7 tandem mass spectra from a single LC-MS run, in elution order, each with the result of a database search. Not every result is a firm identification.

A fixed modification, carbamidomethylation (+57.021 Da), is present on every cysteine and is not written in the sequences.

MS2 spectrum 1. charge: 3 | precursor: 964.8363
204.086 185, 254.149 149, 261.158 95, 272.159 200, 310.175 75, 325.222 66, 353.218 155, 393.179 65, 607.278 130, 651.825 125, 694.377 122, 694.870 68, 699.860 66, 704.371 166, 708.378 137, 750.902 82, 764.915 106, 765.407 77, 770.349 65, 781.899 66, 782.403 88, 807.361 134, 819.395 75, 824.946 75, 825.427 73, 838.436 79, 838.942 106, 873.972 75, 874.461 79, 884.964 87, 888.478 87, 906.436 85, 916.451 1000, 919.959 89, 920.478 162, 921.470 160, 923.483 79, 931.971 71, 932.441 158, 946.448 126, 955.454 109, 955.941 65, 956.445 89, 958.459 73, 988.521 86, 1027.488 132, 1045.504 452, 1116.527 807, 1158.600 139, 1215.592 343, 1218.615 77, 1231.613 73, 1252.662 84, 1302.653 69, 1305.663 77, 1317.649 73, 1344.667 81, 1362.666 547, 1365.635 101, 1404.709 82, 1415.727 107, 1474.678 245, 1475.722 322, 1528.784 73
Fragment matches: 254.149 -> b3-H2O | 261.158 -> int(IF) | 272.159 -> b3 | 310.175 -> y2 | 353.218 -> b4-H2O | 607.278 -> int(PDASHV) | 651.825 -> b12 2+ | 699.860 -> b13-NH3 2+ | 704.371 -> y6 | 708.378 -> b13 2+ | 764.915 -> b14 2+ | 819.395 -> y7 | 838.436 -> b15 2+ | 838.942 -> b15 2+ isotope | 916.451 -> y8 | 923.483 -> b17 2+ | 1027.488 -> y9-H2O | 1045.504 -> y9 | 1116.527 -> y10 | 1215.592 -> y11 | 1302.653 -> b12 | 1344.667 -> y12-H2O | 1362.666 -> y12 | 1415.727 -> b13
ID: LASVSSEKDKQEIIFVAEPDASHVYK via the M+2 peak
Conf.: 90%
Could also be: n/a
Chemical formula: C129H204N32O43
Protein: Dolichyl-diphosphooligosaccharide--protein glycosyltransferase subunit 2 (A0A7M7G6W1)

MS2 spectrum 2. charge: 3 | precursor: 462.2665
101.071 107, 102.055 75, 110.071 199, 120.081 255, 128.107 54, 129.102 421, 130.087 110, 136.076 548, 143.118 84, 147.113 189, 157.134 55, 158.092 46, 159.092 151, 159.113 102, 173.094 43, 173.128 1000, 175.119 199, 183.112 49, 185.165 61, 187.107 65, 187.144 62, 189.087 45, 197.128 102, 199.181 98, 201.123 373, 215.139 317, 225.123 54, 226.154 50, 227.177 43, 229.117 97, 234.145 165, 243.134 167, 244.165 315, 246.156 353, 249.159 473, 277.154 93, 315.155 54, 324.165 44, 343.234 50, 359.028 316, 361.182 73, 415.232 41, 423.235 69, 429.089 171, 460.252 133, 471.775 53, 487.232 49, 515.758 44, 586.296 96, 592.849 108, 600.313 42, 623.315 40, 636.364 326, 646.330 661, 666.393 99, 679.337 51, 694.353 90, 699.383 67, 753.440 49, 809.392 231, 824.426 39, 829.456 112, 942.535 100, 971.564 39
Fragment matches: 102.055 -> imm(E) | 110.071 -> imm(H) | 129.102 -> y1-H2O | 130.087 -> y1-NH3 | 136.076 -> imm(Y) | 147.113 -> y1 | 173.128 -> a2 | 183.112 -> b2-H2O | 201.123 -> b2 | 226.154 -> y2-H2O | 244.165 -> y2 | 324.165 -> int(SHV) | 343.234 -> y3 | 415.232 -> y7 2+ | 423.235 -> int(SHVV) | 471.775 -> y8 2+ | 487.232 -> int(YSHV) | 666.393 -> y6 | 829.456 -> y7 | 942.535 -> y8
ID: TVELLYSHVVPK
Conf.: 99%
Could also be: n/a
Chemical formula: C65H105N15O18
Precursor mass error: +1.1 ppm
Protein: Phosphate carrier protein, mitochondrial (A0A7M7GD93)

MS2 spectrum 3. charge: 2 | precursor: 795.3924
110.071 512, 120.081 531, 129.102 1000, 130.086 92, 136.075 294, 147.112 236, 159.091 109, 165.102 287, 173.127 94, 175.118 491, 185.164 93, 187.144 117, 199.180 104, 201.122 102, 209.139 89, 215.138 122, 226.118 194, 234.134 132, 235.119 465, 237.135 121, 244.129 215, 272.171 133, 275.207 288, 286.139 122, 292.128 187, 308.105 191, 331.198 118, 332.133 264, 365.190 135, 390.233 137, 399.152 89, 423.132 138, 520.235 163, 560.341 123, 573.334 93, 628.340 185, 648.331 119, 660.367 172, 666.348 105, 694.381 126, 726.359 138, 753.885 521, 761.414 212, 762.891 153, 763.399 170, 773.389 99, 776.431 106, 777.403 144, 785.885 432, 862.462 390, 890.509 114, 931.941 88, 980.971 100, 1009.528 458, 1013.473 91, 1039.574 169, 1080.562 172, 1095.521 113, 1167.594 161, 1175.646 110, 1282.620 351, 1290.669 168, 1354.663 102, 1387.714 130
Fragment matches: 110.071 -> imm(H) | 120.081 -> imm(F) | 175.118 -> y1 | 235.119 -> b2 | 286.139 -> int(ADV) | 332.133 -> b3-H2O | 399.152 -> int(PDAD) | 694.381 -> y6 | 726.359 -> y13 2+ | 762.891 -> precursor-CH4SO 2+ | 763.399 -> precursor-CH4SO 2+ isotope | 785.885 -> precursor-H2O 2+ | 890.509 -> y8-CH4SO | 1175.646 -> y11-CH4SO | 1290.669 -> y12-CH4SO | 1354.663 -> y12 | 1387.714 -> y13-CH4SO
ID: HPDADVM(ox)ITFASLR via the M+1 peak
Conf.: 50%
Could also be: none of these, 50%

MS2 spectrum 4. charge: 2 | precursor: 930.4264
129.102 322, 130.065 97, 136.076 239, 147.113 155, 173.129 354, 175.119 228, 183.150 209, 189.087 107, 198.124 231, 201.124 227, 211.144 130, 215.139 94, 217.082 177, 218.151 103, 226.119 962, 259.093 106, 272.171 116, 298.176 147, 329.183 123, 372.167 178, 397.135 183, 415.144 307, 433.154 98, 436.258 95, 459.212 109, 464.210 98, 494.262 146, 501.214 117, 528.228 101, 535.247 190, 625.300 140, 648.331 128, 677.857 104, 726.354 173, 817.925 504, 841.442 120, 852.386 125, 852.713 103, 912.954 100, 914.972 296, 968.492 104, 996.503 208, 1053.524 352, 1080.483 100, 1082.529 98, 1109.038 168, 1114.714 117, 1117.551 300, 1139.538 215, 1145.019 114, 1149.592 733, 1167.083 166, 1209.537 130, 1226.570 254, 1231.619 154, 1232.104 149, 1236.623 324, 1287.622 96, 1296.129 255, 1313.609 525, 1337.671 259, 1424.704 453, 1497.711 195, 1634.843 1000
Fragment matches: 129.102 -> y1-H2O | 147.113 -> y1 | 189.087 -> a2 | 201.124 -> y2-NH3 | 217.082 -> b2 | 218.151 -> y2 | 329.183 -> y3-H2O | 415.144 -> b4-H2O | 433.154 -> b4 | 494.262 -> y4 | 528.228 -> b5-H2O | 625.300 -> y5 | 726.354 -> y6 | 968.492 -> y8 | 1082.529 -> y9 | 1139.538 -> y10 | 1209.537 -> y11-NH3 | 1226.570 -> y11 | 1313.609 -> y12
ID: ESDTLSSGNELTMFEAK via the M+1 peak
Conf.: 99%
Could also be: n/a
Chemical formula: C77H123N19O32S
Protein: omega-amidase (A0A7M7QWW1)

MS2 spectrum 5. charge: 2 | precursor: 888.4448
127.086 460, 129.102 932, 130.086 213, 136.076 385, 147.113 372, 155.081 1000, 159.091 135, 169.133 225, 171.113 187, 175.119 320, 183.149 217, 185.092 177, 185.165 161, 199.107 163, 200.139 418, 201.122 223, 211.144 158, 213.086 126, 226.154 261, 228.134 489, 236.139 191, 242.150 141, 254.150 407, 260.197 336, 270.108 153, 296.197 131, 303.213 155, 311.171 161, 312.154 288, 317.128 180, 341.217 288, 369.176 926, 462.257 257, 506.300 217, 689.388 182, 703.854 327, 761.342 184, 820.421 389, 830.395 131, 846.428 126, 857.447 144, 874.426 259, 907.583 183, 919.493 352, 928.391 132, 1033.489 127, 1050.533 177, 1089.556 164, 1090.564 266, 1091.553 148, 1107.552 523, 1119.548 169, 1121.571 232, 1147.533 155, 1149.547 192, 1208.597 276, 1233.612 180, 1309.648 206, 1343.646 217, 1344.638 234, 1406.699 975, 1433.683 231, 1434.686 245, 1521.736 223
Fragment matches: 127.086 -> a2 | 129.102 -> y1-H2O | 130.086 -> y1-NH3 | 147.113 -> y1 | 155.081 -> b2 | 171.113 -> int(PT-CO) | 185.092 -> int(DP-CO) | 199.107 -> int(PT) | 200.139 -> int(NI-CO) | 201.122 -> int(IS) | 213.086 -> int(DP) | 226.154 -> a3 | 228.134 -> int(NI) | 236.139 -> b3-H2O | 254.150 -> b3 | 260.197 -> y2 | 312.154 -> int(PVD) | 369.176 -> b4 | 462.257 -> y4 | 689.388 -> y6 | 703.854 -> y13 2+ | 820.421 -> y7 | 919.493 -> y8 | 1050.533 -> y9 | 1107.552 -> y10 | 1208.597 -> y11 | 1309.648 -> y12 | 1406.699 -> y13 | 1521.736 -> y14
ID: GPVDPTTGMVMNISDLK via the M+1 peak
Conf.: 99%
Could also be: n/a
Chemical formula: C75H127N19O26S2
Protein: 6-pyruvoyl tetrahydrobiopterin synthase (100123117, A0A7M7G785)

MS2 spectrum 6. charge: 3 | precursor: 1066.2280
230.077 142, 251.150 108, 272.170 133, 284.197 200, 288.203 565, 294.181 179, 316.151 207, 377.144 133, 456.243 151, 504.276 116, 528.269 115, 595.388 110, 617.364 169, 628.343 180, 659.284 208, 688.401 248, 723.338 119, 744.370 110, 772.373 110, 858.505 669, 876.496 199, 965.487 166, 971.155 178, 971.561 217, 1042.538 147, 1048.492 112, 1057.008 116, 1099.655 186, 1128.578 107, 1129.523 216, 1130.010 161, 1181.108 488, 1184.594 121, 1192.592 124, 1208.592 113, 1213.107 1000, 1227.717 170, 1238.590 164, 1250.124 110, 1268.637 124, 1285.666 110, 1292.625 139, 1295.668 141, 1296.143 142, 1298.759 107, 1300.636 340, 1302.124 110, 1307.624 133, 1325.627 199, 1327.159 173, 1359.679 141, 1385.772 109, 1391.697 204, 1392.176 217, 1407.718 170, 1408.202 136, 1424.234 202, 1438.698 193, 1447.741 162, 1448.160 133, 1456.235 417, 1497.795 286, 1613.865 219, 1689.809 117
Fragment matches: 284.197 -> b3 | 288.203 -> y2 | 504.276 -> y4 | 528.269 -> int(PTITD) | 595.388 -> b6 | 617.364 -> y5 | 688.401 -> y6 | 858.505 -> y8 | 971.155 -> y27 3+ | 1048.492 -> b20 2+ | 1099.655 -> y10 | 1128.578 -> y21 2+ | 1184.594 -> b12 | 1192.592 -> y22 2+ | 1227.717 -> y11 | 1250.124 -> y23 2+ | 1268.637 -> y24-CH4SO 2+ | 1298.759 -> y12 | 1300.636 -> y24 2+ | 1385.772 -> y13 | 1407.718 -> y26 2+ | 1424.234 -> y27-CH4SO 2+ | 1447.741 -> y27-NH3 2+ | 1456.235 -> y27 2+ | 1613.865 -> y15
ID: AVLPTITDQSSAM(ox)HLNNSAQQLGLALTDLR via the M+2 peak
Conf.: 98%
Could also be: n/a
Chemical formula: C135H228N40O47S
Protein: Talin-1 (A0A7M7H5R8)

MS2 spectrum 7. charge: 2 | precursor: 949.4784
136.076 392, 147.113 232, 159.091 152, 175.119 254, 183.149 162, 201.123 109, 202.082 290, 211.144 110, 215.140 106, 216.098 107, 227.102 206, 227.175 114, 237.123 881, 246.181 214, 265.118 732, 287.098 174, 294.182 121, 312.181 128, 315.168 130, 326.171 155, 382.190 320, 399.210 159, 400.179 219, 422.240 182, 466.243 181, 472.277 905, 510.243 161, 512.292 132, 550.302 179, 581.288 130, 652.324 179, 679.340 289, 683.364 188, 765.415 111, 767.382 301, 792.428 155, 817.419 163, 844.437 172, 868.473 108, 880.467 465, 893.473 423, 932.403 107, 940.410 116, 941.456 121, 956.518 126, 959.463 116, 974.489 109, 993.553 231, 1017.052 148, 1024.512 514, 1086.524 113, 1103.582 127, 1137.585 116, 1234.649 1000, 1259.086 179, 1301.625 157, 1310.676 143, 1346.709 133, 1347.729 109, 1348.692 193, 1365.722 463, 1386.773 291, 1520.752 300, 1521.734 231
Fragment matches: 136.076 -> imm(Y) | 147.113 -> y1 | 237.123 -> a2 | 265.118 -> b2 | 287.098 -> int(N(deam)GN) | 294.182 -> y2 | 422.240 -> y4 | 550.302 -> y5 | 679.340 -> y6 | 792.428 -> y7 | 817.419 -> y15 2+ | 893.473 -> y8 | 1024.512 -> y9 | 1234.649 -> y11 | 1348.692 -> y12 | 1520.752 -> y14
ID: TYLN(deam)GNPIMTIEQGAFK
Conf.: 95%
Could also be: n/a
Chemical formula: C85H132N20O27S
Precursor mass error: +6.9 ppm

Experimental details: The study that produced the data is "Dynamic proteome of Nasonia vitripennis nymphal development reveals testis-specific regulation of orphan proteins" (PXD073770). The sample was obtained from Nasonia vitripennis. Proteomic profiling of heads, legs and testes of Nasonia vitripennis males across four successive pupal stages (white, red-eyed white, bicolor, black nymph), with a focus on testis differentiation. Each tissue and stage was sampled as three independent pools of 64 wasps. The protease used was trypsin. These spectra were measured on Q Exactive HF.